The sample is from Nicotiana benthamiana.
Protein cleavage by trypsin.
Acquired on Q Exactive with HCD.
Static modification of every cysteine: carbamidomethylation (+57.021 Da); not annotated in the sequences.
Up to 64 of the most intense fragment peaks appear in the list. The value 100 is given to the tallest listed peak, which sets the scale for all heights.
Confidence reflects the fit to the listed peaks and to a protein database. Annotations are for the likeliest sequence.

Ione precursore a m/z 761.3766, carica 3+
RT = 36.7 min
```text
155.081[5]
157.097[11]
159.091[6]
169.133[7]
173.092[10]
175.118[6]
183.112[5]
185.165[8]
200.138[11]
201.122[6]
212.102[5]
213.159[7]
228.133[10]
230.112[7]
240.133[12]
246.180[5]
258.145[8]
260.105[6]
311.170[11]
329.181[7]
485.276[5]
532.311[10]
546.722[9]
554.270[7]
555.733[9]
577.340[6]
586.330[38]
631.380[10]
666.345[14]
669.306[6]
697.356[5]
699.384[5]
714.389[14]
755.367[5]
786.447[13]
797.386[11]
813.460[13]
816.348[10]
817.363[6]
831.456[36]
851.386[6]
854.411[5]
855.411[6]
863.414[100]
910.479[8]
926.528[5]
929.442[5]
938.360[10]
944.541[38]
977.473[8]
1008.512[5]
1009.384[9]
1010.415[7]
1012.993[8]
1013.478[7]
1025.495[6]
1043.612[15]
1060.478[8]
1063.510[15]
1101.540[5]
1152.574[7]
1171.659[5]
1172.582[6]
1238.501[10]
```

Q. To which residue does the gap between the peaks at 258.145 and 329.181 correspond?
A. The two peaks differ by 71.036; this matches alanine (A), residue mass 71.037.

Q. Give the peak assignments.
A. 246.180 y2 +VK | 666.345 y5 +YEQ | 797.386 y6 +M | 910.479 y7 +L | 1025.495 y8 +D | 863.414 y14^2+ | 977.473 y16^2+ +LD | 1012.993 y17^2+ +A | 1063.510 y18^2+ +T | 157.097 b2 +GV | 258.145 b3 +T | 329.181 b4 +A | 485.276 y4-H2O | 854.411 y14-H2O^2+ | 240.133 b3-H2O | 311.170 b4-H2O | 755.367 p-H2O^3+ | 554.270 int. PRAND

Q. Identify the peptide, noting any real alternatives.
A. GVTALDPRANDFDLMYEQVK
ID confidence: 99%